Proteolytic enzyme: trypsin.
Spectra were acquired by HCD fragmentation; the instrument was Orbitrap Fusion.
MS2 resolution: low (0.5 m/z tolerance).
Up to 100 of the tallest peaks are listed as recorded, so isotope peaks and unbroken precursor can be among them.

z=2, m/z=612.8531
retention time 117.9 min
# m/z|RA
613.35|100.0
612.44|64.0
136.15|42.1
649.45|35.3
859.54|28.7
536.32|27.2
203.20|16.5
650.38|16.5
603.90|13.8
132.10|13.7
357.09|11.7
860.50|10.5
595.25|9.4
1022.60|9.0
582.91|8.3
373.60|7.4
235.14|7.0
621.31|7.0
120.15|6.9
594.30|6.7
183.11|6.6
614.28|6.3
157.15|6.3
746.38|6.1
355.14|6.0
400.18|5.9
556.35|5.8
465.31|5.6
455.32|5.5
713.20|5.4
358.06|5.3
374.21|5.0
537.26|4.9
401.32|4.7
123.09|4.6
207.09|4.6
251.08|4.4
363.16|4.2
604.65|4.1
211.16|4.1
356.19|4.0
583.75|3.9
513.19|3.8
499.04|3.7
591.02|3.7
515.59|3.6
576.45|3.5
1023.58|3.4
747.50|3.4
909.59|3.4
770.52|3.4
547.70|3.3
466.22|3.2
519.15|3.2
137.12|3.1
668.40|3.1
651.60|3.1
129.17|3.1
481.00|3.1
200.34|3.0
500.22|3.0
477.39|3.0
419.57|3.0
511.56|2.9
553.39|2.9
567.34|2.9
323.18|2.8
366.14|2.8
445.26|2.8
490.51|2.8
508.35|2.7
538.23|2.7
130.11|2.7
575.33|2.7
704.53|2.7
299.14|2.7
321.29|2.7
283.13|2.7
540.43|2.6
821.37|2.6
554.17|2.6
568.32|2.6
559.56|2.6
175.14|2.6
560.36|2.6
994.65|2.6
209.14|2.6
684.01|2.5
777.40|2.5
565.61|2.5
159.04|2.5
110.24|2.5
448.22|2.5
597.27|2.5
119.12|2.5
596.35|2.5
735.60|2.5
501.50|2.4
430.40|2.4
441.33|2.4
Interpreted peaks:
y1 +I: 132.10
y2 +A: 203.20
y3 +Y: 366.14
y5 +PL: 576.45
y9(2+): 499.04
b4: 465.31
b5 +A: 536.32
b6 +I: 649.45
b7 +P: 746.38
b8 +L: 859.54
b9 +Y: 1022.60
b2-H2O: 211.16
a5: 508.35
a9: 994.65
parent-H2O(2+): 603.90
H immonium: 110.24
Y immonium: 136.15
b5 M+1: 537.26
b6 M+1: 650.38
b7 M+1: 747.50
b8 M+1: 860.50
b9 M+1: 1023.58
Rank 1: DLVHAIPLYAI
Match confidence: 0.99
PTMs: none
Formula: C59H93N13O15
Calculated mass: 1223.6914 Da
Intensity explained: 36%
Cleavages seen: 8 of 10
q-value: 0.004
Peptide ends: one end was not made by the enzyme
Order not fixed by the main ion series: D1-L2, V3-H4